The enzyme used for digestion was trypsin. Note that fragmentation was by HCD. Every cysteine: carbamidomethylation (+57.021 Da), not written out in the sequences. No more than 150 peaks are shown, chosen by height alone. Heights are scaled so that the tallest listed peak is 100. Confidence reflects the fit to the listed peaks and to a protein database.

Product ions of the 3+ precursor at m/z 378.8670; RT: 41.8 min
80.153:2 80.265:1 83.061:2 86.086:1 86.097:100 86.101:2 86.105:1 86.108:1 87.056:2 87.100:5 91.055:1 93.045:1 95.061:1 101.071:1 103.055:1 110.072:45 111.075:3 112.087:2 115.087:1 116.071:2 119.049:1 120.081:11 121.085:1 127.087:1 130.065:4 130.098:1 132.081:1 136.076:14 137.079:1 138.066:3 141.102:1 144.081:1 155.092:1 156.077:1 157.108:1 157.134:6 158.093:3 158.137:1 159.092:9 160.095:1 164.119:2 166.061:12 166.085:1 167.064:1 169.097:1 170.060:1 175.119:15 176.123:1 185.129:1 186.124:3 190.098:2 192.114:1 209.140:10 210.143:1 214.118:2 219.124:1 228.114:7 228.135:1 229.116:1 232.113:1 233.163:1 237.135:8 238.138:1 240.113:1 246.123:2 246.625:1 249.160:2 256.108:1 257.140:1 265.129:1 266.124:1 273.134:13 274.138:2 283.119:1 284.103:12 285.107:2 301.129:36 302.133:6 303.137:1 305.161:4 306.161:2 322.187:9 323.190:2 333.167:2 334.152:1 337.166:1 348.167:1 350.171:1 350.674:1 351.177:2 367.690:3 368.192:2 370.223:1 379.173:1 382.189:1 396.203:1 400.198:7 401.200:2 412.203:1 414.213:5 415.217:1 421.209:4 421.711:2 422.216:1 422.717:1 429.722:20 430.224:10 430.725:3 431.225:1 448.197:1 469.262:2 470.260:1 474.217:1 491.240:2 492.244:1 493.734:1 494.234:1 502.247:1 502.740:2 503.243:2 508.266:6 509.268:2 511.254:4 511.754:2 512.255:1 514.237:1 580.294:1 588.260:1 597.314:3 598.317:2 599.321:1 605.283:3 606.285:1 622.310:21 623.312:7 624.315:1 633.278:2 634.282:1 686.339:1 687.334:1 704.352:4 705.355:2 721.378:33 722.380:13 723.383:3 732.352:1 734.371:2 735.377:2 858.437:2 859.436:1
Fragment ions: y1 +R (175.119), y2 +F (322.187), y3 +W (508.266), y4 +N (622.310), y5 +V (721.378), y6 +H (858.437), y6(2+) (429.722), y7(2+) +Y (511.254), b3 +IYH (414.213), y1-H2O (157.108), y1-NH3 (158.093), y2-NH3 (305.161), y3-NH3 (491.240), y3-NH3(2+) (246.123), y4-NH3 (605.283), y5-NH3 (704.352), y6-NH3(2+) (421.209), y7-NH3(2+) (502.740), b3-H2O (396.203), a2 (249.160), internal-VN-CO (186.124), internal-HV-CO (209.140), internal-VN (214.118), internal-HV (237.135), internal-YH-CO (273.134), internal-YH (301.129), internal-HVN (351.177), internal-YHV (400.198), internal-NWF (448.197), internal-YHVN (514.237), immonium L/I (86.097), immonium N (87.056), immonium H (110.072), immonium R-NH3 (112.087), immonium F (120.081), immonium Y (136.076), immonium W (159.092), immonium H+i (111.075), immonium F+i (121.085), immonium Y+i (137.079), immonium W+i (160.095), y1+i (176.123), internal-HV-CO+i (210.143), internal-HV+i (238.138), y3-NH3(2+)+i (246.625), internal-YH-CO+i (274.138), internal-YH+i (302.133), internal-YH+2i (303.137), y2-NH3+i (306.161), y2+i (323.190), internal-YHV+i (401.200), b3+i (415.217), y6-NH3(2+)+i (421.711), y6-NH3(2+)+2i (422.216), y6-NH3(2+)+3i (422.717), y6(2+)+i (430.224), y6(2+)+2i (430.725), y6(2+)+3i (431.225), y3-NH3+i (492.244), y7-NH3(2+)+i (503.243), y3+i (509.268), y7(2+)+i (511.754), y7(2+)+2i (512.255), y4-NH3+i (606.285), y4+i (623.312), y4+2i (624.315), y5-NH3+i (705.355), y5+i (722.380), y5+2i (723.383), y6+i (859.436)
Rank 1: IYHVNWFR
P(correct): 99%
Chemical formula: C56H75N15O11; Precursor mass error: +1.9 ppm; Cleavages seen: 7 of 7; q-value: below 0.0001; Neutral mass: 1133.579 Da